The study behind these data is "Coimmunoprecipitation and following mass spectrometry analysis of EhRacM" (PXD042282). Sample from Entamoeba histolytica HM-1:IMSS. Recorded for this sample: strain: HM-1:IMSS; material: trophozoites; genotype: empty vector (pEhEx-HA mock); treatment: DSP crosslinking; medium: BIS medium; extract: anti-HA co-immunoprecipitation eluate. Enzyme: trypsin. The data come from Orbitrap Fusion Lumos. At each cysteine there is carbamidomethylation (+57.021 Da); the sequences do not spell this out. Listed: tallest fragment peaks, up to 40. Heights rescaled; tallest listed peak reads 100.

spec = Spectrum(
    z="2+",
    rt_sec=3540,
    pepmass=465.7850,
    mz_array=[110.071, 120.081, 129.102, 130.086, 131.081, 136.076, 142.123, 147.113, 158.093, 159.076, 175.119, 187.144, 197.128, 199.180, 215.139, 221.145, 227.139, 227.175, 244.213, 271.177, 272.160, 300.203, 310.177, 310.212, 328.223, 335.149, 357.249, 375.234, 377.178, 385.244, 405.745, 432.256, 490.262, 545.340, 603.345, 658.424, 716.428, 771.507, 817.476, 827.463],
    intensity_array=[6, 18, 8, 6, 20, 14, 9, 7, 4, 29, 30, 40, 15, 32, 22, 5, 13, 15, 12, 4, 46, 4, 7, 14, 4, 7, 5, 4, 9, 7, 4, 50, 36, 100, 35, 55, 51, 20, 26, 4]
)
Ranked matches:
- ITLILSDR, 99%
Chemical formula: C41H75N11O13
Theoretical neutral mass: 929.5546 Da
Error: +0.9 ppm
Bond coverage: 6 of 7
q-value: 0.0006
Precursor neutral mass: 929.555 Da
Identified fragments:
- 158.093: y1-NH3
- 175.119: y1
- 187.144: a2
- 197.128: b2-H2O
- 215.139: b2
- 310.212: b3-H2O
- 328.223: b3
- 377.178: y3
- 490.262: y4
- 603.345: y5
- 716.428: y6
- 817.476: y7
Likely co-fragmented peptide: SALIIGSIR [z=2] - b2 159.076, b3 272.160, y3 375.234, b4 385.244, y4 432.256, y5 545.340, y6 658.424, y7 771.507